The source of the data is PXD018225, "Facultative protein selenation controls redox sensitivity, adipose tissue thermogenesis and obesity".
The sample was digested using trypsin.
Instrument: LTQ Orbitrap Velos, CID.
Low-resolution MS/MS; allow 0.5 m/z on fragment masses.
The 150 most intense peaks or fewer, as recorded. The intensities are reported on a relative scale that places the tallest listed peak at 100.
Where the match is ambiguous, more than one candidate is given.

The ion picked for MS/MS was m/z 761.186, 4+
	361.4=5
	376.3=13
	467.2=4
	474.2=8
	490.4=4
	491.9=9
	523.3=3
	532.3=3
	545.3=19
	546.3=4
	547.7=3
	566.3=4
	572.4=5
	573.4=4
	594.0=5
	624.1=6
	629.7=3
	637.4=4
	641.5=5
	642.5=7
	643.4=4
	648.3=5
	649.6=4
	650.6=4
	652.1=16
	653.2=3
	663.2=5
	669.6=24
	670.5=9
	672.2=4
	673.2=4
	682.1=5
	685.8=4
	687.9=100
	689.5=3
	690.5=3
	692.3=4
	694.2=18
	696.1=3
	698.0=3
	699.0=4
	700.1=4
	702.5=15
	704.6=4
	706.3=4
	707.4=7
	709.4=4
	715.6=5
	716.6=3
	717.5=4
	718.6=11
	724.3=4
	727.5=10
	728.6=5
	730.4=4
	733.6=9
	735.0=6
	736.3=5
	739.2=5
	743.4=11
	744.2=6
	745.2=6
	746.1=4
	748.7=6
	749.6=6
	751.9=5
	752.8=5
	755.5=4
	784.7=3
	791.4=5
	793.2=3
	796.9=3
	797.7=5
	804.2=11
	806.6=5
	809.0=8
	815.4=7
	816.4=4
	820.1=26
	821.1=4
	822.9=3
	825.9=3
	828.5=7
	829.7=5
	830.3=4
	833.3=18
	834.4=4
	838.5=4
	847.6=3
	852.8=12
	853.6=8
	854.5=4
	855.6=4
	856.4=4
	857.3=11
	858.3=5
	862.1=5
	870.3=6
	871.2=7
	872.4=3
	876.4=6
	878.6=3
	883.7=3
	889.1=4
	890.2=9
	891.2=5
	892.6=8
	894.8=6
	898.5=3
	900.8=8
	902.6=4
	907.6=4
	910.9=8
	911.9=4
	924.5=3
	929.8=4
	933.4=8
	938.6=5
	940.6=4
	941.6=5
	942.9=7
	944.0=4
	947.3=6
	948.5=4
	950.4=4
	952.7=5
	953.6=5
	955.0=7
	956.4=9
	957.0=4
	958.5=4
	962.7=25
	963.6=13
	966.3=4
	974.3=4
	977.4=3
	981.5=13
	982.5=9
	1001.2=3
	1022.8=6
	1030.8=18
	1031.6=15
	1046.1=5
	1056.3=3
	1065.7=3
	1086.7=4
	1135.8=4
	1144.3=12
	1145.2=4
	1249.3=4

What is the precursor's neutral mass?
3040.715 Da, obtained as 4 × (m/z − 1.00728).

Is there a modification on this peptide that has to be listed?
Yes. What should be reported: a TMT 6/10/11-plex tag on the N-terminus and a TMT 6/10/11-plex tag on K9.

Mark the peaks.
566.3 = y4, 491.9 = y7^2, 669.6 = y10^2, 804.2 = y13^2, 687.9 = y15^3, 1144.3 = y17^2, 833.3 = y19^3, 474.2 = b2, 545.3 = b3, 642.5 = b4, 981.5 = b7, 1030.8 = b15^2, 718.6 = b9^2 or y11-17^2, 546.3 = b3 13C, 643.4 = b4 13C

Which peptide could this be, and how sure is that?
* [+229.1629]-MLAPIPEPK[+229.1629]PGDLIEIFRPMYR (confidence 99%)

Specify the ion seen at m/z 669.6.
The peak at m/z 669.6 is the ion y10^2, which here means the last 10 residues (LIEIFRPMYR), charge 2+.

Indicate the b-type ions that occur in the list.
b2, b3, b4, b7 and b15.

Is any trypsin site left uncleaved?
The peptide contains none.

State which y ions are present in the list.
y4, y7, y10, y13, y15, y17 and y19.